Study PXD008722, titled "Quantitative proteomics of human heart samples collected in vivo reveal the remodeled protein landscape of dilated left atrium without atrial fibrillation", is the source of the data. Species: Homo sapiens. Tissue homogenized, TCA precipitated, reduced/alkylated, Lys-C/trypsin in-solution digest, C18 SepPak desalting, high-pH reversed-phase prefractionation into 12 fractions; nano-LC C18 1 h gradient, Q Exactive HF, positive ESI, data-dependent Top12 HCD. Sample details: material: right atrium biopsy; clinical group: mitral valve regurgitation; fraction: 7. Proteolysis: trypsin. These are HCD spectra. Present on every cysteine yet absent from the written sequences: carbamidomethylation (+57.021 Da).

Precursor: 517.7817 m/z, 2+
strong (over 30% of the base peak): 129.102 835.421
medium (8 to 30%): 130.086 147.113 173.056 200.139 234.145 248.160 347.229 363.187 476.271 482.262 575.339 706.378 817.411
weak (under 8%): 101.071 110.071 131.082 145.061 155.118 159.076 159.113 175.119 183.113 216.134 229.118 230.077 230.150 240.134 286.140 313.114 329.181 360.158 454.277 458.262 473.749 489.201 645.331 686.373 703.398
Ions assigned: 147.113 [y1]; 234.145 [y2]; 347.229 [y3]; 476.271 [y4]; 575.339 [y5]; 706.378 [y6]; 835.421 [y7]; 482.262 [y8^2+]; 200.139 [b2]; 329.181 [b3]; 129.102 [y1-H2O]; 130.086 [y1-NH3]; 216.134 [y2-H2O]; 458.262 [y4-H2O]; 817.411 [y7-H2O]; 473.749 [y8-NH3^2+]; 183.113 [b2-NH3]; 229.118 [internal-VE]; 360.158 [internal-EMV]; 489.201 [internal-EMVE]
ID: AKEMVELSK (confidence 0.99)
Mods: none | Elemental formula: C44H79N11O15S | Share of listed intensity explained: 73% | Bonds covered: 8 of 8 | Observed mass: 1033.549 Da | Stretches of unproven order: none